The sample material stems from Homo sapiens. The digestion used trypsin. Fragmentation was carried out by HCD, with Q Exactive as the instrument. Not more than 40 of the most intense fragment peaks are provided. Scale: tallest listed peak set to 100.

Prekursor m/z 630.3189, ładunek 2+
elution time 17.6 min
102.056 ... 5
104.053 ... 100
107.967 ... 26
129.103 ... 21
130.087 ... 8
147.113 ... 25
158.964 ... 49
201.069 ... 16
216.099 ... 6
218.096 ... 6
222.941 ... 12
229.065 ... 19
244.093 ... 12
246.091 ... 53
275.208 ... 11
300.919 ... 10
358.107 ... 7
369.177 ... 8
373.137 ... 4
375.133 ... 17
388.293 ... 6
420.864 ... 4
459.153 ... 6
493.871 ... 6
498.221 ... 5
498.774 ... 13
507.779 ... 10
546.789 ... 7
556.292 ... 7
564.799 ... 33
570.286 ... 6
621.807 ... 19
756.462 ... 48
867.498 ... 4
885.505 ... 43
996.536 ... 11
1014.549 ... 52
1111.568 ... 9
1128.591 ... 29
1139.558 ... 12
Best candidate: MNEEKEE[Dehydrated]LKK [possible, 45%]; else MNEEKE[Dehydrated]ELKK [possible, 40%]
The site of the modification is ambiguous.
Source protein: TNFAIP3-interacting protein 1 (TNIP1, Q15025)
Identified fragments (top candidate): E immonium at 102.06; M immonium at 104.05; y1-H2O at 129.10; y1-NH3 at 130.09; y1 at 147.11; NE-CO internal at 216.10; a2 at 218.10; b2-NH3 at 229.07; NE internal at 244.09; b2 at 246.09; y2 at 275.21; b3-NH3 at 358.11; KEE[Dehydrated] internal at 369.18; NEE internal at 373.14; b3 at 375.13; y3 at 388.29; EKEE[Dehydrated] internal at 498.22; y8-H2O^2+ at 498.77; y8^2+ at 507.78; y9-NH3^2+ at 556.29; y9^2+ at 564.80; p-NH3^2+ at 621.81; y6 at 756.46; y7-H2O at 867.50; y7 at 885.51; y8-H2O at 996.54; y8 at 1014.55; y9-NH3 at 1111.57; y9 at 1128.59